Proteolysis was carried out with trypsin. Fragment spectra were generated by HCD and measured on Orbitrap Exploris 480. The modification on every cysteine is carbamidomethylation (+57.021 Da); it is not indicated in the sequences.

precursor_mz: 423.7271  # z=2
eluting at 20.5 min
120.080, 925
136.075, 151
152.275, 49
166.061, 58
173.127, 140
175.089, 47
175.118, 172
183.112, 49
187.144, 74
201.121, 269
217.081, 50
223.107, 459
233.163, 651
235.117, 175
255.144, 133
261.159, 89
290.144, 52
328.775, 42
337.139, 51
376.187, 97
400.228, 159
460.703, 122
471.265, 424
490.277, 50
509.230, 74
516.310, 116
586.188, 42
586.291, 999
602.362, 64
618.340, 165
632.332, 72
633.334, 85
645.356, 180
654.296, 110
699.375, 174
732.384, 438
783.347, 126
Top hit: FLDAGAPR
Match confidence: highly likely, 95%
Other possibilities: none close
Elemental formula: C38H59N11O11 | Calculated mass: 845.4396 Da | Bonds covered: 5 of 7 | Order not fixed by the main ion series: G5-P7
Peak identities: 120.080 -> immonium F; 175.118 -> y1; 233.163 -> a2; 255.144 -> y2-NH3; 261.159 -> b2; 376.187 -> b3; 400.228 -> y4; 471.265 -> y5; 586.291 -> y6; 699.375 -> y7